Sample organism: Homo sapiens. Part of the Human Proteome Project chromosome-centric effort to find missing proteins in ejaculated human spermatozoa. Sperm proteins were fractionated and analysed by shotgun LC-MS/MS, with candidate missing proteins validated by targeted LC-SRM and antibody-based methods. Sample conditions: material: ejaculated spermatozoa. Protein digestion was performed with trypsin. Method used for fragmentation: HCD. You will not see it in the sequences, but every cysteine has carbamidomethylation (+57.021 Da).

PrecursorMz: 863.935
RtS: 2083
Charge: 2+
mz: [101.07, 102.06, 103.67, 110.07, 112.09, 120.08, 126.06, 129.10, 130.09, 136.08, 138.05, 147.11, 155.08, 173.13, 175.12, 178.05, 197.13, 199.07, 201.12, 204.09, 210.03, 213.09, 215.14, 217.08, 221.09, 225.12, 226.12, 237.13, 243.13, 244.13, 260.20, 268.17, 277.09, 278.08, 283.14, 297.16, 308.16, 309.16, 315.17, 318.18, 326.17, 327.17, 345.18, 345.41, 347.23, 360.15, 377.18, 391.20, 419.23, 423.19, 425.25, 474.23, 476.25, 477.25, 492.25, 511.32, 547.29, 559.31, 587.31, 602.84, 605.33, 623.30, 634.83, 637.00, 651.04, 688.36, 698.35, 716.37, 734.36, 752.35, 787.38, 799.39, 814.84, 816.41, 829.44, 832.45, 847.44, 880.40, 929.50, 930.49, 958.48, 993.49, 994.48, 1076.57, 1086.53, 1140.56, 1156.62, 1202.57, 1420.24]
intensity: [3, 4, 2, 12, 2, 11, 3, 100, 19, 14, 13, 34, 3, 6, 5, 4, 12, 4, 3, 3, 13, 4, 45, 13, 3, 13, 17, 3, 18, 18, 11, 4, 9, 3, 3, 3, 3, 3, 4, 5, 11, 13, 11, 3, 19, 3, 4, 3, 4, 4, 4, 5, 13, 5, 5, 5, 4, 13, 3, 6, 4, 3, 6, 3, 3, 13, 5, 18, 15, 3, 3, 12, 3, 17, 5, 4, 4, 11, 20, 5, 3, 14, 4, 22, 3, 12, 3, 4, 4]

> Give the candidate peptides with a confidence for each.
ELTDKFIQEM(+15.99)ESLK (prob. 0.99)

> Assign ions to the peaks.
147.11 is y1, 260.20 is y2, 347.23 is y3, 623.30 is y5, 752.35 is y6, 880.40 is y7, 993.49 is y8, 1140.56 is y9, 634.83 is y10²⁺, 243.13 is b2, 587.31 is b5, 734.36 is b6, 129.10 is y1-H2O, 130.09 is y1-NH3, 816.41 is y7-CH4SO, 1076.57 is y9-CH4SO, 602.84 is y10-CH4SO²⁺, 225.12 is b2-H2O, 326.17 is b3-H2O, 716.37 is b6-H2O, 829.44 is b7-H2O, 958.48 is b8-NH3, 1086.53 is b9-H2O, 102.06 is a1, 215.14 is a2, 559.31 is a5, 327.17 is internal TDK-H2O, 345.18 is internal TDK, 391.20 is internal DKF, 492.25 is internal TDKF, 101.07 is immonium Q, 120.08 is immonium F

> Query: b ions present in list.
b2, b5 and b6.

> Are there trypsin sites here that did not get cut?
The missed-cleavage count is 1, with no cut after K5.